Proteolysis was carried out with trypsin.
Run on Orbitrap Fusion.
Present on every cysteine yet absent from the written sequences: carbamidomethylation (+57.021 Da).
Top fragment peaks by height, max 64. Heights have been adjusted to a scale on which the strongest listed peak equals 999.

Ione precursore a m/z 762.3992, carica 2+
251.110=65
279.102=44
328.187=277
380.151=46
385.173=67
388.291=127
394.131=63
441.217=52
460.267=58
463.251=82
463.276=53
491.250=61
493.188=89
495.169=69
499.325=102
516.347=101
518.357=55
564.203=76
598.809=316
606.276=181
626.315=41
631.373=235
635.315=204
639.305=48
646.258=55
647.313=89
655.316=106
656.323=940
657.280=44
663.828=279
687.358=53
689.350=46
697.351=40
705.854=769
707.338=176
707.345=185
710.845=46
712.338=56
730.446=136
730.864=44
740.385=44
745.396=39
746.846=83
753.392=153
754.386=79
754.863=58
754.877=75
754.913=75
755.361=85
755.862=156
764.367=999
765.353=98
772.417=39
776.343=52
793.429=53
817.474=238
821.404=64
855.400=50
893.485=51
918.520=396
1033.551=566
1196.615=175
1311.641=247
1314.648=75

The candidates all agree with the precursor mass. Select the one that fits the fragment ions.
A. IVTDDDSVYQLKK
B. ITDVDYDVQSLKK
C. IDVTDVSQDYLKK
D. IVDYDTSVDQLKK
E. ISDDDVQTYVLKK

D fits best. The b and y ion matches total 6 for A, 5 for B, 6 for C, 16 for D and 3 for E.

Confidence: 99%
Ions assigned: 328.187 = b3; 388.291 = y3; 463.251 = a4; 491.250 = b4; 495.169 = int(DYDT); 499.325 = y4-NH3; 516.347 = y4; 598.809 = y10 2+; 606.276 = b5; 631.373 = y5; 647.313 = y11-H2O 2+; 656.323 = y11 2+; 689.350 = b12 2+; 697.351 = y12-NH3 2+; 705.854 = y12 2+; 730.446 = y6; 753.392 = prec-H2O 2+; 776.343 = b7-H2O; 817.474 = y7; 918.520 = y8; 1033.551 = y9; 1196.615 = y10; 1311.641 = y11